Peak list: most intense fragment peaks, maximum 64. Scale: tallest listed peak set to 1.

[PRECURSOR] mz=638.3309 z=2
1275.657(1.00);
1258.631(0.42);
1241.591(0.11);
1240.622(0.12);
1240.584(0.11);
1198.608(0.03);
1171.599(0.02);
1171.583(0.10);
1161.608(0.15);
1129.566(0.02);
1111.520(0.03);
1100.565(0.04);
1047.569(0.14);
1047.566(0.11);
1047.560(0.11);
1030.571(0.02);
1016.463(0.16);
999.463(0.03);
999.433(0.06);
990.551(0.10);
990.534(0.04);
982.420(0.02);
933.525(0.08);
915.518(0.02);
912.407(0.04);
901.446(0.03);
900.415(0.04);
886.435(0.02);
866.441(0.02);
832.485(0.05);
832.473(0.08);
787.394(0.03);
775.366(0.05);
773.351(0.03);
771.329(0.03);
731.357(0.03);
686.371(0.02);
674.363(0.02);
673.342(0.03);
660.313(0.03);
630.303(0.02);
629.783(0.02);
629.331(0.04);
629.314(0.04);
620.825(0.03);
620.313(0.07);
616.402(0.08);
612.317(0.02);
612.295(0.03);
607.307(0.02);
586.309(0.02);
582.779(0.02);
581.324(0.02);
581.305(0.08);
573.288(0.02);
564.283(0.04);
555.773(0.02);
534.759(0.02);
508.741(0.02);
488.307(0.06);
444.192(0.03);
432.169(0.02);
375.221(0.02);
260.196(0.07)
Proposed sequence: NNGGTSEKIDLK
Confidence in the match: 99%
Modified residues: none
Monoisotopic mass: 1274.6466 Da
Precursor mass error: +0.5 ppm
Matched intensity: 51%
Backbone bonds with an ion: 10 of 11
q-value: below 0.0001
Source protein: Peptidase M61 (D1632_12180, A0A3M7LA91)
Location: 572-583
Organism: Chryseobacterium nematophagum
Neutral mass: 1274.647 Da
Order not fixed by the main ion series: S6-E7
Fragment matches: 260.196 (y2) | 375.221 (y3) | 488.307 (y4) | 616.402 (y5) | 832.473 (y7) | 933.525 (y8) | 990.551 (y9) | 1047.569 (y10) | 1161.608 (y11) | 581.305 (y11^2) | 444.192 (b5) | 901.446 (b9) | 1016.463 (b10) | 508.741 (b10^2) | 1129.566 (b11) | 915.518 (y8-18) | 771.329 (b8-17) | 999.433 (b10-17) | 1111.520 (b11-18) | 629.331 (parent-18^2) | 1275.657 (parent)

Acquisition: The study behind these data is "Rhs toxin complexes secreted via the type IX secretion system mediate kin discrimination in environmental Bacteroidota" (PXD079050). The origin of the sample is Chryseobacterium nematophagum. Recorded for this sample: material: culture supernatant (secreted proteins); genotype: wild type; time: overnight culture; extract: TCA precipitation. Digestion protease: trypsin. For these measurements the instrument was timsTOF HT.